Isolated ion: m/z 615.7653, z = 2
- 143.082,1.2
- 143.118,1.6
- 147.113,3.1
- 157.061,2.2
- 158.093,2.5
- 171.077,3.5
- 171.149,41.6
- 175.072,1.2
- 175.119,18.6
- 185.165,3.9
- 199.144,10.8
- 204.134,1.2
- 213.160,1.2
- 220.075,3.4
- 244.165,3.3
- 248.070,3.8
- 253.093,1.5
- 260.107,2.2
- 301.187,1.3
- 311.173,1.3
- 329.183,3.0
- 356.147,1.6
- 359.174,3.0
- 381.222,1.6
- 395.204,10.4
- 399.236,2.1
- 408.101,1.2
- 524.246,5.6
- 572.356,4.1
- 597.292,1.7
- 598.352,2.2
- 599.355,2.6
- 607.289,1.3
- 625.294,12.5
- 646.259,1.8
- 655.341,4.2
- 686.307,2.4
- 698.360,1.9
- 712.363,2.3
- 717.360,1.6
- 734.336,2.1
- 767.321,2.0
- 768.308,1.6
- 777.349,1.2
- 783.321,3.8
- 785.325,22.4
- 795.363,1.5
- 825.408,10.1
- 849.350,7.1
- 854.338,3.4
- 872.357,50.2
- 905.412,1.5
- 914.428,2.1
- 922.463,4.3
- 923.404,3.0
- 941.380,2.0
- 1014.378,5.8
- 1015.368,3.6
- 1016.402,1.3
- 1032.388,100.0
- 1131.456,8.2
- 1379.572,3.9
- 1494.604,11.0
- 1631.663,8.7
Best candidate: VVC[Carbamidomethyl]SC[Carbamidomethyl]TEGYR, 0.99
PTMs: carbamidomethylation on C3 and carbamidomethylation on C5
Calculated monoisotopic mass: 1229.5169 Da
Mass error: -0.7 ppm
Matched intensity: 72%
Backbone bonds with an ion: 8 of 9
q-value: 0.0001
Protein: Coagulation factor IX (F9, P00740)
Residues: 153-162
Taxon: Homo sapiens
Residues the ladder does not order: G8-Y9
Annotation: y1-NH3 (158.093); a2 (171.149); y1 (175.119); b2 (199.144); int. C[Carbamidomethyl]S-CO (220.075); int. C[Carbamidomethyl]S (248.070); int. VC[Carbamidomethyl] (260.107); b3 (359.174); y3 (395.204); int. C[Carbamidomethyl]SC[Carbamidomethyl] (408.101); y4 (524.246); y5-H2O (607.289); y5 (625.294); y6-H2O (767.321); y6 (785.325); y7-H2O (854.338); y7 (872.357); y8-H2O (1014.378); y8-NH3 (1015.368); y8 (1032.388); y9 (1131.456)

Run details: The sample was taken from Homo sapiens. Experimental condition: material: laser-microdissected glomeruli (FFPE kidney biopsy); clinical group: dense deposit disease. Digestion of the proteins employed trypsin.